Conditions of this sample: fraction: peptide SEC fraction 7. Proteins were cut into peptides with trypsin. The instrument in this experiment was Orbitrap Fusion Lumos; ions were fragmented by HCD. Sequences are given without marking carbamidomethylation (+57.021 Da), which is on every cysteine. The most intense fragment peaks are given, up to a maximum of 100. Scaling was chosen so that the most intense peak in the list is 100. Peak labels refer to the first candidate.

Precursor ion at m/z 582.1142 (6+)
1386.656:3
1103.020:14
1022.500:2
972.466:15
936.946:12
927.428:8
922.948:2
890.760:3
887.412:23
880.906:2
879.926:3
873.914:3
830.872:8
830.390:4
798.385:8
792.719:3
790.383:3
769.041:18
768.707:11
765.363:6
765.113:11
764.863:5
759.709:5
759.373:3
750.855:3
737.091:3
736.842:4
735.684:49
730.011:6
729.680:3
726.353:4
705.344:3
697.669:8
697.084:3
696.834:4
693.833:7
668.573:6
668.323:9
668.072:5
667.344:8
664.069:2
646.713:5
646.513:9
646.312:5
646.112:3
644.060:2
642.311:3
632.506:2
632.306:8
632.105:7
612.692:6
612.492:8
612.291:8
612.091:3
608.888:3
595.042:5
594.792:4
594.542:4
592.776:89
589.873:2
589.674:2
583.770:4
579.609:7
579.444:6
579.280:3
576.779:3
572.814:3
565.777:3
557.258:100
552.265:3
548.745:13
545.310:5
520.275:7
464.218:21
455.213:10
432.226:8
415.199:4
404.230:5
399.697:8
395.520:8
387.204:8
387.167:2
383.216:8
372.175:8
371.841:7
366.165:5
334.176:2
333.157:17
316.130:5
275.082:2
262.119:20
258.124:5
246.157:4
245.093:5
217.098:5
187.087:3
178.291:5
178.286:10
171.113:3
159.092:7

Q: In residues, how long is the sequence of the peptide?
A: The peptide has 29 residues.

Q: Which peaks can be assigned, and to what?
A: 159.09: Imm-W, 171.11: int. AV, 245.09: b2-NH3, 246.16: y2, 258.12: int. AW, 262.12: b2, 275.08: int. CN, 316.13: b3-NH3, 333.16: b3, 334.18: y5++, 371.84: y8+++, 372.18: y8+++ M+1, 383.22: y3, 387.17: int. AWE, 395.52: y9+++, 399.70: y6++, 404.23: a4, 415.20: b4-NH3, 432.23: b4, 455.21: y7-H2O++, 464.22: y7++, 520.28: y4, 545.31: b5, 548.75: y8-NH3++, 557.26: y8++, 579.28: prec-NH3^6, 579.44: prec-NH3^6 M+1, 579.61: prec-NH3^6 M+2, 583.77: y9-H2O++, 592.78: y9++, 642.31: y10++, 667.34: y5, 697.67: b18+++, 705.34: b6, 735.68: b19+++, 768.71: b20+++, 769.04: b20+++ M+1, 798.39: y6, 927.43: y7, 1103.02: b19++

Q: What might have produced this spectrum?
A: FNAVLCNPPFHQQHALTDNVAWEMFHHAR - 99%

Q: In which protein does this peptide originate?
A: Ribosomal RNA large subunit methyltransferase G (rlmG, Q8XAK8), residues 299 to 327.

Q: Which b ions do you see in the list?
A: b2, b3, b4, b5, b6, b18, b19 and b20.

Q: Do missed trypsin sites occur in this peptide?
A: Zero missed sites.